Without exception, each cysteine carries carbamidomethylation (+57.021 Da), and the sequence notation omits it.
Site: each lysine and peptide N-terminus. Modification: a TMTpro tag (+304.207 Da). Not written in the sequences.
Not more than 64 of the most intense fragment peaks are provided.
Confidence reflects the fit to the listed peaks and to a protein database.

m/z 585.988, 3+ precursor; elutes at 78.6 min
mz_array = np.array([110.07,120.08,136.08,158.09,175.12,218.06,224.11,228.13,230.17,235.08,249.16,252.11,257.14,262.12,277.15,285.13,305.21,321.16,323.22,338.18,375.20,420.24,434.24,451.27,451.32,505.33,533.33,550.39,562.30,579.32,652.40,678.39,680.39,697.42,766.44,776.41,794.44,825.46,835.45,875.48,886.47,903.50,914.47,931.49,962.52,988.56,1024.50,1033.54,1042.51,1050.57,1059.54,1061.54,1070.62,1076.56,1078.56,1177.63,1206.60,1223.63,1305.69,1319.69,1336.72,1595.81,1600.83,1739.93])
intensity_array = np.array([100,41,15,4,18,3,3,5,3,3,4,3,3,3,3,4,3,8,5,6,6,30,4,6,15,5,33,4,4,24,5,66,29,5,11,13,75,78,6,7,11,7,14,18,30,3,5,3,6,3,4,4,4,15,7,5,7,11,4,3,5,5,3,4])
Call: DIFNHFVQLYR - 99%
Modifications: only the fixed ones
Molecular formula: C77[13C]7H123N19[15N]2O20
Monoisotopic mass: 1754.9429 Da
Share of listed intensity explained: 87%
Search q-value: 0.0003
Source protein: Zinc finger FYVE domain-containing protein (Zfyve9, A6JYW0)
Position in protein: 967-977
Organism: Rattus norvegicus
Observed mass: 1754.942 Da
Residues whose order the peaks leave open: none
Fragment ions:
110.07  Imm-H
120.08  Imm-F
136.08  Imm-Y
158.09  y1-NH3+
175.12  y1+
224.11  internal NH-CO
228.13  internal VQ
249.16  internal LY-CO
252.11  internal NH
257.14  internal HF-CO
262.12  internal FN
277.15  internal LY
285.13  internal HF
305.21  whole tag
321.16  y2-NH3+
338.18  y2+
375.20  internal IFN
420.24  b1+
434.24  y3-NH3+
451.27  y3+
505.33  a2+
533.33  b2+
562.30  y4-NH3+
579.32  y4+
652.40  a3+
678.39  y5+
680.39  b3+
766.44  a4+
794.44  b4+
825.46  y6+
903.50  a5+
914.47  b5-NH3+
931.49  b5+
962.52  y7+
1050.57  a6+
1059.54  y8-NH3+
1061.54  b6-NH3+
1076.56  y8+
1078.56  b6+
1177.63  b7+
1206.60  y9-NH3+
1223.63  y9+
1305.69  b8+
1319.69  y10-NH3+
1336.72  y10+

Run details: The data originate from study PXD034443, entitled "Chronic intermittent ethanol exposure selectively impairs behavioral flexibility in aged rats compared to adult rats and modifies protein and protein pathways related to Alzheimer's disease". The biological source of the sample is Rattus norvegicus. The sample: material: hippocampus; time: young adult (8 weeks old at start); tmt mix: ethanol gavage and water gavage rats; fraction: 20. Proteins were cut into peptides with trypsin. Run on Q Exactive HF.